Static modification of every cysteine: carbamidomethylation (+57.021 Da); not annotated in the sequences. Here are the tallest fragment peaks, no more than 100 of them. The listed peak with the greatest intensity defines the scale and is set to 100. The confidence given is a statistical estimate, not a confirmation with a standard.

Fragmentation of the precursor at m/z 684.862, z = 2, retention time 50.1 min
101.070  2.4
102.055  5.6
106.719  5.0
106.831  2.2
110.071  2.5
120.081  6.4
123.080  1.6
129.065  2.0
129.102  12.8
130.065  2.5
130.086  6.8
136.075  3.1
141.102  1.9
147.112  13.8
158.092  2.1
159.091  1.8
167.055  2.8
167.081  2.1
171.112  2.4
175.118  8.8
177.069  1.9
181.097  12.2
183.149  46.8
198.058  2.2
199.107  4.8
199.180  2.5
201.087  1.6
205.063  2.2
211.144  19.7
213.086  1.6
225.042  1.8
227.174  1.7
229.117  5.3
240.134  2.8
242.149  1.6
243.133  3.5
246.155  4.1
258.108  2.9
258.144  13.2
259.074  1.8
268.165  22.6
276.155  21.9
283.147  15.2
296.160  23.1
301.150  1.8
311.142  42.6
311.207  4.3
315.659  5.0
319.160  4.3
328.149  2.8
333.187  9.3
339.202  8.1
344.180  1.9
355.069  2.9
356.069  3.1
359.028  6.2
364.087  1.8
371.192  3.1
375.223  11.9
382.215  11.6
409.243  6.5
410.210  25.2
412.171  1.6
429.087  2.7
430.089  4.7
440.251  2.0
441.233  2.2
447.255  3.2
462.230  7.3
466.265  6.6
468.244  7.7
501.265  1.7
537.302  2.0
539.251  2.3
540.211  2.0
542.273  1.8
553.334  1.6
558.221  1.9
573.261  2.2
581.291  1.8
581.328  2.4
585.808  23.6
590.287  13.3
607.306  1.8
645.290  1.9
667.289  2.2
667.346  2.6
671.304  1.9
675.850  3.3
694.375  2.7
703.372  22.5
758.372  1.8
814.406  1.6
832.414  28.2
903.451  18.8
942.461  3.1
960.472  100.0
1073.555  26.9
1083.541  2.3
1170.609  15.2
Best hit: [+27.9949]-VAPLGAELQESAR (85%)
Mods: formylation on the N-terminus; Molecular formula: C58H97N17O21; Intensity explained: 61%; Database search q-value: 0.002; Protein's organism: Mus musculus; Observed mass: 1367.709 Da; Residues the ladder does not order: V1-A2
Marked peaks:
y9	960.47
PL-28 internal	183.15
y7	832.41
y10	1073.56
y11^2	585.81
b3	296.16
a3	268.17
y6	703.37
PL internal	211.14
y8	903.45
y11	1170.61
y5	590.29
b2-18	181.10
y3	333.19
y1	175.12
APLG internal	339.20
PLGAE internal	468.24
y4	462.23
b5	466.27
b4	409.24
E immonium	102.06
b2	199.11
y2	246.16
EL internal	243.13
parent-18^2	675.85
y9-18	942.46
ELQ internal	371.19
QE internal	258.11
Q immonium	101.07
a2	171.11
PLGAEL internal	581.33
y5-17	573.26
y1-17	158.09
GA internal	129.07
b6	537.30
LQ internal	242.15
y7-18	814.41
AE internal	201.09

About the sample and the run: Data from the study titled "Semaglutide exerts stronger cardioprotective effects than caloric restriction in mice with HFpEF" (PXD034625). Species: Mus musculus. The protein sample was treated with trypsin for digestion. Fragmented using HCD.